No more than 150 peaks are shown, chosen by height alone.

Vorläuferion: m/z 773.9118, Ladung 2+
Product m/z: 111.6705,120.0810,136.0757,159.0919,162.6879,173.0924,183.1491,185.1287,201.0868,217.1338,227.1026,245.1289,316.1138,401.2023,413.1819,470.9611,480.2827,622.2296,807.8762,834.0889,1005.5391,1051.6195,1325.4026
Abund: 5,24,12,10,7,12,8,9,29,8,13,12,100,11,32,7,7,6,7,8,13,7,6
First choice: AEDLIPEWLSFVK
Confidence in the match: likely
Measured neutral mass: 1545.809 Da
Peaks accounted for: 120.08 imm(F), 159.09 imm(W), 173.09 a2, 201.09 b2, 227.10 internal-PE, 316.11 b3, 413.18 internal-PEW, 480.28 y4, 1005.54 y8

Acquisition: The origin of the sample is Saccharomyces cerevisiae. Conditions of this sample: medium: YPD. Digestion protease: trypsin. Data were collected on Q Exactive HF.